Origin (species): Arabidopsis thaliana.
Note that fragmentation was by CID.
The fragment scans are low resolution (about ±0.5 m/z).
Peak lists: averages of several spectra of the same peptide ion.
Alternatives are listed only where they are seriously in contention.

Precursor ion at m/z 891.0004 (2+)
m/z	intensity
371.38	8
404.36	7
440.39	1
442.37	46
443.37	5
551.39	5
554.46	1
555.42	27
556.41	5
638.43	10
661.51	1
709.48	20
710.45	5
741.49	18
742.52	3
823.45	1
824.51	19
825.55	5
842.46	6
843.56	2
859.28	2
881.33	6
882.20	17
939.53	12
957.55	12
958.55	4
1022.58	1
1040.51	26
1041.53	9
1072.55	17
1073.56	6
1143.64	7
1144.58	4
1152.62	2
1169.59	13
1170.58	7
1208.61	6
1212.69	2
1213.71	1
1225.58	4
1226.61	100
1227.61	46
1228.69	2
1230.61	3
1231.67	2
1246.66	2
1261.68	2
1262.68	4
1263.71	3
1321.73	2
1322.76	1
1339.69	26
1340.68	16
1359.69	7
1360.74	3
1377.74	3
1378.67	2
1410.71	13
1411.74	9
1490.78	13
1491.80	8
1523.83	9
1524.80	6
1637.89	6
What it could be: {"(itraq4)-LLAIGETDDASFIK(itraq4)": 0.99}
Calculated mass: 1779.9862 Da | Matched intensity: 93% | Backbone bonds with an ion: 13 of 13 | Protein match: Magnesium-protoporphyrin IX monomethyl ester [oxidative] cyclase, chloroplastic (CRD1, Q9M591) | Species: Arabidopsis thaliana
What each peak is: 371.38 -> b2 | 404.36 -> y2 | 442.37 -> b3 | 443.37 -> b3 isotope | 551.39 -> y3 | 555.42 -> b4 | 556.41 -> b4 isotope | 638.43 -> y4 | 709.48 -> y5 | 710.45 -> y5 isotope | 741.49 -> b6 | 742.52 -> b6 isotope | 824.51 -> y6 | 842.46 -> b7 | 843.56 -> b7 isotope | 882.20 -> parent-18^2+ | 939.53 -> y7 | 957.55 -> b8 | 958.55 -> b8 isotope | 1022.58 -> y8-18 | 1040.51 -> y8 | 1041.53 -> y8 isotope | 1072.55 -> b9 | 1073.56 -> b9 isotope | 1143.64 -> b10 | 1144.58 -> b10 isotope | 1152.62 -> y9-17 | 1169.59 -> y9 | 1170.58 -> y9 isotope | 1208.61 -> y10-18 | 1212.69 -> b11-18 | 1213.71 -> b11-18 isotope | 1226.61 -> y10 | 1227.61 -> y10 isotope | 1230.61 -> b11 | 1231.67 -> b11 isotope | 1321.73 -> y11-18 | 1339.69 -> y11 | 1340.68 -> y11 isotope | 1359.69 -> b12-18 | 1377.74 -> b12 | 1378.67 -> b12 isotope | 1410.71 -> y12 | 1411.74 -> y12 isotope | 1490.78 -> b13 | 1491.80 -> b13 isotope | 1523.83 -> y13 | 1524.80 -> y13 isotope